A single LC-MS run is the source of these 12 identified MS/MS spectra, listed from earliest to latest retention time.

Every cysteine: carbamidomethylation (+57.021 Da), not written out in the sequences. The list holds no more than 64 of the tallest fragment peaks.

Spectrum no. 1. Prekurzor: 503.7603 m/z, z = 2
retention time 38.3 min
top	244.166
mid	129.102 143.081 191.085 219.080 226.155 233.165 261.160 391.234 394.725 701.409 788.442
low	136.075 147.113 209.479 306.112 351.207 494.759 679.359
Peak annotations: y1 +K = 147.11, y2 +P = 244.17, y6 = 701.41, y6^2 = 351.21, y7 +S = 788.44, y7^2 = 394.73, b2 +SM = 219.08, b3 +S = 306.11, y1-H2O = 129.10, y2-H2O = 226.16, a2 = 191.09, precursor-H2O^2 = 494.76
What it could be:
1) SMSPFRGPK (very likely, 95%)

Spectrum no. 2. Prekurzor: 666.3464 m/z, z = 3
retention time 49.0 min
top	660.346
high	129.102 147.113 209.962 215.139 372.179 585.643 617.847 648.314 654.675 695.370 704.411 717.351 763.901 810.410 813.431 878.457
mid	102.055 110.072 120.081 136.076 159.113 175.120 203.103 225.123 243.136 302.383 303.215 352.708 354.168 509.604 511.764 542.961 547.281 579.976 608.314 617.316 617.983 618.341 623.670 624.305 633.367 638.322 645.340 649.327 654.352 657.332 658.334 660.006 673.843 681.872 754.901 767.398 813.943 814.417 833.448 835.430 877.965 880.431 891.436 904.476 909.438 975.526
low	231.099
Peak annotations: y1 +K = 147.11, y2 +R = 303.22, y5 +SKD = 633.37, y6 +A = 704.41, y6^2 = 352.71, y7 +E = 833.45, y8 +A = 904.48, y9 +A = 975.53, y13^2 = 695.37, y14^2 +H = 763.90, y15^2 +V = 813.43, y16^2 +E = 877.97, y16^3 = 585.64, b2 +EL = 243.14, b3 +E = 372.18, b5 +VH = 608.31, b8 +TEA = 909.44, b9^2 +L = 511.76, b10^2 +A = 547.28, y1-H2O = 129.10, y14-H2O^2 = 754.90, b2-H2O = 225.12, b3-H2O = 354.17, b8-H2O = 891.44, b12-H2O^2 = 638.32, b13-H2O^2 = 673.84, b14-H2O^2 = 717.35, a1 = 102.06, a2 = 215.14, precursor-H2O^3 = 660.35, internal TE-CO = 203.10, internal TE = 231.10, imm. H = 110.07
What it could be:
1) ELEVHTEALAAEASKDRK (near certain, 99%)

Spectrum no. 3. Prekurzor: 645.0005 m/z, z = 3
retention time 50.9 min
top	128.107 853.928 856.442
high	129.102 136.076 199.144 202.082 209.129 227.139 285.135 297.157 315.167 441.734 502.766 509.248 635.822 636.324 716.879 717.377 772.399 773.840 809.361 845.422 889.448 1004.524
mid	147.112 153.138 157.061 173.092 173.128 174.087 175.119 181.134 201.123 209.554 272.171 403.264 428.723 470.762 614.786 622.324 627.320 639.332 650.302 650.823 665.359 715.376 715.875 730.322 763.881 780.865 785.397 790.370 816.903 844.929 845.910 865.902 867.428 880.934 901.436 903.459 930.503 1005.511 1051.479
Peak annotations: y1 +K = 147.11, y3 +KQ = 403.26, y5 +FD = 665.36, y7 +HK = 930.50, y11^2 = 715.38, y12^2 +N = 772.40, y13^2 +Y = 853.93, y14^2 +A = 889.45, b2 +[Acetyl]-LA = 227.14, y1-H2O = 129.10, y12-NH3^2 = 763.88, y13-H2O^2 = 844.93, y13-NH3^2 = 845.42, y14-NH3^2 = 880.93, b2-H2O = 209.13, a1 = 128.11, a2 = 199.14, precursor-NH3^3 = 639.33, imm. Y = 136.08, y11^2 13C = 715.88
What it could be:
1) [Acetyl]-LAYNEEQIHKFDKQK (near certain, 99%)

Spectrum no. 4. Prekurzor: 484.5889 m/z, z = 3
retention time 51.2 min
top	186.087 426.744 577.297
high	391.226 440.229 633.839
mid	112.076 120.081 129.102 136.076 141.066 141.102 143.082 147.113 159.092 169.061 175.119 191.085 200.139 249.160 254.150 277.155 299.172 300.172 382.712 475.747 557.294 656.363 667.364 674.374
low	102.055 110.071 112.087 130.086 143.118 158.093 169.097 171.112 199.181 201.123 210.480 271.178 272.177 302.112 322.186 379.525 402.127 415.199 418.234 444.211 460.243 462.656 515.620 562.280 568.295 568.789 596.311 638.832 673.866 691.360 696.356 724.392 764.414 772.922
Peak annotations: y1 +R = 175.12, y7^2 = 391.23, y8^2 +A = 426.74, y10^2 +WD = 577.30, y11^2 +L = 633.84, b2 +AN = 186.09, b3 +L = 299.17, y6-NH3 = 667.36, y7-NH3 = 764.41, y7-NH3^2 = 382.71, y8-NH3^2 = 418.23, y9-NH3^2 = 475.75, y10-H2O^2 = 568.30, y10-NH3^2 = 568.79, b2-NH3 = 169.06, a2 = 158.09, a3 = 271.18, internal AP-CO = 141.10, internal AP = 169.10, internal LW-CO = 272.18, internal LW = 300.17, internal WD = 302.11, internal LWD = 415.20, imm. R-NH3 = 112.09, imm. W = 159.09
What it could be:
1) ANLWDAPPARGQR (very likely, 90%)

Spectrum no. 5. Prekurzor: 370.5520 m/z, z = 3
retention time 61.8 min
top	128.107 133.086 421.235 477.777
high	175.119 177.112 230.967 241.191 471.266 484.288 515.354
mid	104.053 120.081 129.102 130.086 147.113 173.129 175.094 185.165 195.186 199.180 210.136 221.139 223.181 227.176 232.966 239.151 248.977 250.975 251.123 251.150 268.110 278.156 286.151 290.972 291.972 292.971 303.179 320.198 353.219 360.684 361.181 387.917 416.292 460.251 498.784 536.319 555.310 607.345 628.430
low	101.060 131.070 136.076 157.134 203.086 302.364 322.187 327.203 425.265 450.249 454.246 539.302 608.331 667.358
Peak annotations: y1 +R = 175.12, y2 +Q = 303.18, y4 +PA = 471.27, y7^2 +VRD = 421.24, y8^2 +L = 477.78, b5^2 = 320.20, y2-NH3 = 286.15, y4-NH3 = 454.25, a1 = 128.11, a2 = 241.19, internal LVRD = 484.29
What it could be:
1) [Acetyl]-LLVRDPAQR (very likely, 95%)

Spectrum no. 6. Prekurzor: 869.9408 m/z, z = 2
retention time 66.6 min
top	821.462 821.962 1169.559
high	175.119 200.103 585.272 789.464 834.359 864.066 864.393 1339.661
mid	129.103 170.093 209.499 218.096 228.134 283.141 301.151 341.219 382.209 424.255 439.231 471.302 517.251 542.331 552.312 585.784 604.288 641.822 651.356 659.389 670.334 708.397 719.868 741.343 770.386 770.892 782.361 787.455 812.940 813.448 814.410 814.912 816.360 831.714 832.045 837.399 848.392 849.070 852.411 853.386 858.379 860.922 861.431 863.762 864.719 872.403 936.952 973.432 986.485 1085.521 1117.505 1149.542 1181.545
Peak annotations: y1 +R = 175.12, y4 +PNM = 517.25, y5 +S = 604.29, y6 +H = 741.34, y8 +TM = 973.43, y10 +PV = 1169.56, y11^2 +L = 641.82, y12 +G = 1339.66, y12^2 = 670.33, y13^2 +V = 719.87, y14^2 +T = 770.39, b2 +AQ = 200.10, b3 +T = 301.15, b3-H2O = 283.14, b4-H2O = 382.21, b5-H2O = 439.23, b6-H2O = 552.31, precursor-NH3^2 = 861.43, y14^2 13C = 770.89
What it could be:
1) AQTVGLPVTMHSPNMR (near certain, 99%)

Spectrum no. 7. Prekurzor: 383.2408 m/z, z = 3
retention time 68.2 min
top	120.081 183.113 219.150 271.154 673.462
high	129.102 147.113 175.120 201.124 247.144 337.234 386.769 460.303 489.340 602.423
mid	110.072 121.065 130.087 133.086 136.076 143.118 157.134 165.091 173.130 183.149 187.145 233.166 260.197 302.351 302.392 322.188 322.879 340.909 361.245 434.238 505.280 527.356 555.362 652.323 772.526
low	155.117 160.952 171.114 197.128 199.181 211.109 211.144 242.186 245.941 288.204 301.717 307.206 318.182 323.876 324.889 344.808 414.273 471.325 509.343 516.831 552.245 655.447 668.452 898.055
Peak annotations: y1 +K = 147.11, y2 +L = 260.20, y3 +T = 361.25, y4 +K = 489.34, y5 +I = 602.42, y5^2 = 301.72, y6 +A = 673.46, y6^2 = 337.23, y7 +V = 772.53, y7^2 = 386.77, y8^2 +F = 460.30, y8^3 = 307.21, y1-H2O = 129.10, y1-NH3 = 130.09, y2-H2O = 242.19, y4-H2O = 471.33, y6-H2O = 655.45, b2-H2O = 211.11, a2 = 201.12, internal VA-CO = 143.12, internal VA = 171.11, internal VF-CO = 219.15, internal VF = 247.14, internal FVA = 318.18, internal AIKT = 414.27, imm. F = 120.08
What it could be:
1) EVFVAIKTLK (near certain, 99%)

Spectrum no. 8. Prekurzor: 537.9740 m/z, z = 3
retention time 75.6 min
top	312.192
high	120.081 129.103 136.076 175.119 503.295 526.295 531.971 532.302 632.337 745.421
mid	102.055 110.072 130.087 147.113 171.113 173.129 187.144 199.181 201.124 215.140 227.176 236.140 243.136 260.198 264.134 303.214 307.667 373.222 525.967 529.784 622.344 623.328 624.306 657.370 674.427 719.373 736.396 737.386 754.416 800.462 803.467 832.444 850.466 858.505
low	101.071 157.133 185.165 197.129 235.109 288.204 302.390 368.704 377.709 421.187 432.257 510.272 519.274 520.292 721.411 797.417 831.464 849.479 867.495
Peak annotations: y1 +R = 175.12, y2 +K = 303.21, y3 +E = 432.26, y4 +A = 503.30, y5 +E = 632.34, y6 +L = 745.42, y7 +L = 858.51, y11^2 = 657.37, b6 = 754.42, b6^2 = 377.71, b7 +L = 867.50, y5-H2O^2 = 307.67, b6-H2O = 736.40, b6-NH3 = 737.39, b6-H2O^2 = 368.70, b7-H2O = 849.48, b7-NH3 = 850.47, precursor-H2O^3 = 531.97, precursor-NH3^3 = 532.30, imm. Q = 101.07, imm. E = 102.06
What it could be:
1) [Acetyl]-QKVENLLLEAEKR (near certain, 99%)

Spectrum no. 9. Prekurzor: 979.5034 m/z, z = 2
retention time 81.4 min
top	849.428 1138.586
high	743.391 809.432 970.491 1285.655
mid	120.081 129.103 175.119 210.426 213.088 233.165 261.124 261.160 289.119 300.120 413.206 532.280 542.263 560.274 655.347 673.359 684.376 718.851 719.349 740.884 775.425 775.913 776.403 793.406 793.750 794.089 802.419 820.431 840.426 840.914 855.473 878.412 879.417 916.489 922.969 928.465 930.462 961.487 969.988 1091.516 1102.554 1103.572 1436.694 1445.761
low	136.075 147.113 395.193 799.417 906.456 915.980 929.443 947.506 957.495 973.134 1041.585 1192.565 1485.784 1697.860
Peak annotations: y1 +K = 147.11, y7 = 855.47, y8 +D = 970.49, y10 +PA = 1138.59, y11 +F = 1285.66, y13 +SL = 1485.78, y13^2 = 743.39, y15 +PD = 1697.86, y15^2 = 849.43, y16^2 +F = 922.97, b2 +LF = 261.16, b5 +PDS = 560.27, b6 +L = 673.36, b7 +F = 820.43, b16^2 = 906.46, y1-H2O = 129.10, y15-H2O^2 = 840.43, b5-H2O = 542.26, b6-H2O = 655.35, b7-H2O = 802.42, b15-H2O^2 = 840.91, a2 = 233.17, a5 = 532.28, internal PD = 213.09, internal PDS = 300.12, internal PDSL = 413.21, imm. F = 120.08
What it could be:
1) LFPDSLFPADSEHNKLK (near certain, 99%)

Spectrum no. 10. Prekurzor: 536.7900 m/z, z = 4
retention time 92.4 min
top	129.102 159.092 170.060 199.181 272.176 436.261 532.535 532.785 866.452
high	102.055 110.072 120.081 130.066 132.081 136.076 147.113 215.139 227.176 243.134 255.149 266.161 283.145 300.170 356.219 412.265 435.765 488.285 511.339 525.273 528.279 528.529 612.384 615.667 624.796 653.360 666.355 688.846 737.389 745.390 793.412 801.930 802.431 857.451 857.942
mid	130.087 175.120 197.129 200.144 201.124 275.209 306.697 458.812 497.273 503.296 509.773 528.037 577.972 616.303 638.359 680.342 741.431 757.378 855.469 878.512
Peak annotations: y1 +K = 147.11, y2 +K = 275.21, y3 +H = 412.27, y4 +V = 511.34, y5 +T = 612.38, y5^2 = 306.70, y6 +E = 741.43, y7 +N = 855.47, y8^2 +Y = 509.77, y10^2 +DD = 624.80, y11^2 +K = 688.85, y12^2 +I = 745.39, y13^2 +L = 801.93, y14^2 +E = 866.45, y14^3 = 577.97, y15^3 +I = 615.67, y16^3 +L = 653.36, b2 +WL = 300.17, y1-H2O = 129.10, y1-NH3 = 130.09, y11-NH3^2 = 680.34, y13-NH3^2 = 793.41, y14-H2O^2 = 857.45, b14-H2O^2 = 857.94, a2 = 272.18, precursor-NH3^4 = 532.54, internal LI-CO = 199.18, internal TV = 201.12, internal IE-CO = 215.14, internal LI = 227.18, internal IE = 243.13, internal HK = 266.16, internal LIE = 356.22, imm. E = 102.06, imm. H = 110.07, imm. Y = 136.08, imm. W = 159.09, precursor-NH3^4 13C = 532.79, y13^2 13C = 802.43
What it could be:
1) WLIELIKDDYNETVHKK (near certain, 99%)

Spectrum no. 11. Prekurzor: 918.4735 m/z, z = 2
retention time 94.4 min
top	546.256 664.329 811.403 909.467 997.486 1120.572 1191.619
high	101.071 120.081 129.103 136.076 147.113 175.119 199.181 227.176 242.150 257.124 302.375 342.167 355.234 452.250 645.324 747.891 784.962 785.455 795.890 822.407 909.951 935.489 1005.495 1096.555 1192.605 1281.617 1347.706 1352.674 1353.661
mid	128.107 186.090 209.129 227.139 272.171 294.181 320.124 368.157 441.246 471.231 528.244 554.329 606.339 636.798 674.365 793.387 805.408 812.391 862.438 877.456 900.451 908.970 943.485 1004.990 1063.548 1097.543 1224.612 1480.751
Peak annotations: y1 +K = 147.11, y2 +F = 294.18, y4 +SA = 452.25, y6 +PD = 664.33, y7 +F = 811.40, y8 +W = 997.49, y9 +V = 1096.56, y10 +Q = 1224.61, y11 +G = 1281.62, y12 +A = 1352.67, y13 +Q = 1480.75, b2 +II = 227.18, b3 +Q = 355.23, b5 +QA = 554.33, y1-H2O = 129.10, y7-H2O = 793.39, y14-H2O^2 = 795.89, a2 = 199.18, precursor-H2O^2 = 908.97, precursor-NH3^2 = 909.47, internal IQ = 242.15, internal QQ = 257.12, internal IQQA = 441.25, imm. Q = 101.07, imm. F = 120.08
What it could be:
1) IIQQAGQVWFPDSAFK picked at isotope +1 (very likely, 90%)

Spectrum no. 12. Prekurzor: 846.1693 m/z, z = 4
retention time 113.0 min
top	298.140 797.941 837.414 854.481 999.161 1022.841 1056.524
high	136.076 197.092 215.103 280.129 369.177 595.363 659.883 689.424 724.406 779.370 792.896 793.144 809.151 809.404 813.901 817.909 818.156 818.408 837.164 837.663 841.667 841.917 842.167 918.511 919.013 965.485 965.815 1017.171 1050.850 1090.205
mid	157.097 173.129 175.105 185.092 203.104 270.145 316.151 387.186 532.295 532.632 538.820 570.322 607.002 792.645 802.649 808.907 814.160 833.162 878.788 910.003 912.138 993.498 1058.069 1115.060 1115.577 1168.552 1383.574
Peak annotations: y10^2 = 538.82, y11^2 +L = 595.36, y12^2 +E = 659.88, y13^2 +E = 724.41, y14^2 +F = 797.94, y14^3 = 532.30, y15^2 +L = 854.48, y16^2 +Q = 918.51, y19^2 +DDY = 1115.06, y23^3 = 912.14, y24^3 +C = 965.49, y25^3 +T = 999.16, y26^3 +A = 1022.84, y27^3 +T = 1056.52, y27^4 = 792.65, y28^3 +T = 1090.21, y28^4 = 817.91, b2 +[Acetyl]-AT = 215.10, b3 +T = 316.15, b4 +A = 387.19, b12 = 1383.57, y16-NH3^2 = 910.00, b2-H2O = 197.09, b3-H2O = 298.14, b4-H2O = 369.18, precursor-H2O^4 = 841.67, precursor-NH3^4 = 841.92, internal TT-H2O = 185.09, internal TT = 203.10, imm. Y = 136.08, y14^3 13C = 532.63, y27^4 13C = 792.90, y27^4 13C2 = 793.14, y28^4 13C = 818.16, y28^4 13C2 = 818.41, precursor-NH3^4 13C = 842.17, y16^2 13C = 919.01, y24^3 13C = 965.82
What it could be:
1) [Acetyl]-ATTATCTRFTDDYQLFEELGKGAFSVVRR (near certain, 99%)

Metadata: The origin of the sample is Homo sapiens. The sample: material: cultured breast cancer cells. Cleaved with trypsin. Fragmented by HCD.